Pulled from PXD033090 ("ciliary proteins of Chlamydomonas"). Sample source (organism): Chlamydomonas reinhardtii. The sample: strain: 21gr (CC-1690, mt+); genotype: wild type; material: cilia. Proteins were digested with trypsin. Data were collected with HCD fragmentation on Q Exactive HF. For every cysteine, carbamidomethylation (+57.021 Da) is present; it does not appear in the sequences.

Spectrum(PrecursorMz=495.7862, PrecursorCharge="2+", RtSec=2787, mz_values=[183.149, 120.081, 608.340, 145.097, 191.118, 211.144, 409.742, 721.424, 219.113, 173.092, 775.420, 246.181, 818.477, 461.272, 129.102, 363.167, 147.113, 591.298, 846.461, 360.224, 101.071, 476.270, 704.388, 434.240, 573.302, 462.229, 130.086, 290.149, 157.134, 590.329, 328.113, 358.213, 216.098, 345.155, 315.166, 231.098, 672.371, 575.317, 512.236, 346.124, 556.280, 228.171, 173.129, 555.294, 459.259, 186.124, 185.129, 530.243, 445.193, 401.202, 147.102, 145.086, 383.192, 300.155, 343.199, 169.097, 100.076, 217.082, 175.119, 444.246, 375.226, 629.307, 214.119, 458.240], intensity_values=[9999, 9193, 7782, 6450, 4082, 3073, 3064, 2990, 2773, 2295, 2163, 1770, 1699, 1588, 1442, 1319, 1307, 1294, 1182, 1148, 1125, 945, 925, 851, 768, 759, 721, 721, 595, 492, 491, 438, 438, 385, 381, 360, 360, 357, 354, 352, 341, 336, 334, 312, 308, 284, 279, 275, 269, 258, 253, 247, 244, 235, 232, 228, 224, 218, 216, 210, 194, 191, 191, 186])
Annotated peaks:
ion	m/z
immonium F	120.081
y1-H2O	129.102
y1-NH3	130.086
a2	145.097
y1	147.113
internal-AP	169.097
b2	173.092
internal-PI-CO	183.149
internal-NV-CO	186.124
internal-PI	211.144
internal-NV	214.119
internal-TN	216.098
y2-H2O	228.171
y2	246.181
internal-TNV	315.166
y3-NH3	343.199
internal-FTN-H2O	345.155
internal-PIF	358.213
y3	360.224
internal-FTN	363.167
y7^2	409.742
y4-NH3	444.246
internal-PIFT	459.259
y4	461.272
internal-PIFTN	573.302
y5-H2O	590.329
y5	608.340
internal-PIFTNV	672.371
y6	721.424
y7	818.477
Peptide call: TAPIFTNVK
Conf.: very strong, 99%
Modified residues: none | Chemical formula: C46H75N11O13 | Calculated mass: 989.5546 Da | Precursor error: +3.3 ppm | Intensity explained: 72% | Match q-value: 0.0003 | Source protein: Ion transport domain-containing protein (CHLRE_10g434600v5, A0A2K3DA34) | Residues: 1313-1321 | Neutral mass: 989.558 Da | Order not shown by the fragments: T1-A2